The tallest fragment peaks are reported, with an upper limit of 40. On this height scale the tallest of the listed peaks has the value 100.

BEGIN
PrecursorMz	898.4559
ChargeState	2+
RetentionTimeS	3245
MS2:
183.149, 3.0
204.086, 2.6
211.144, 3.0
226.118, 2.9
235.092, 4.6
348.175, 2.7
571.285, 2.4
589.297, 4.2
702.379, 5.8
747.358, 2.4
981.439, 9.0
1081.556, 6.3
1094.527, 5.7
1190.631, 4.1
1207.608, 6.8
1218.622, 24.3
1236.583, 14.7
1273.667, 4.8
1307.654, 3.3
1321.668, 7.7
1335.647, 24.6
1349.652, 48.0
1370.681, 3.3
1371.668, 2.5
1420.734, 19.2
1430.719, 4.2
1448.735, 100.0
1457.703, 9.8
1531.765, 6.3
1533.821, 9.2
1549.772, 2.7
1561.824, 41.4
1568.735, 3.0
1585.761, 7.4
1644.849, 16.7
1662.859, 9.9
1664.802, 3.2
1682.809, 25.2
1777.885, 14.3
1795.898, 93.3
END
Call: LPQSYLIHEHMVITD
Posterior probability: 0.99
Mods: none; Chemical formula: C81H126N20O24S; Calculated monoisotopic mass: 1794.8975 Da; Mass error: -0.1 ppm; Intensity explained: 86%; Species: Bos taurus; Observed mass: 1794.897 Da; Order not fixed by the main ion series: H8-E9
Annotated peaks: {"a_2": 183.149, "b_2": 211.144, "int. PQ": 226.118, "y_2": 235.092, "y_3": 348.175, "b_5-18": 571.285, "b_5": 589.297, "b_6": 702.379, "y_8": 981.439, "b_9": 1081.556, "y_9": 1094.527, "a_10": 1190.631, "y_10": 1207.608, "b_10": 1218.622, "a_11": 1321.668, "b_11": 1349.652, "y_11": 1370.681, "a_12": 1420.734, "b_12-18": 1430.719, "b_12": 1448.735, "y_12": 1457.703, "a_13": 1533.821, "b_13": 1561.824, "y_13-17": 1568.735, "y_13": 1585.761, "b_14-18": 1644.849, "b_14": 1662.859, "y_14-18": 1664.802, "y_14": 1682.809, "prec": 1795.898}

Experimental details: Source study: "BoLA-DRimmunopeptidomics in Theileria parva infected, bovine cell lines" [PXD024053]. The biological material was derived from Bos taurus. Note that the peptides were measured with no protease digestion.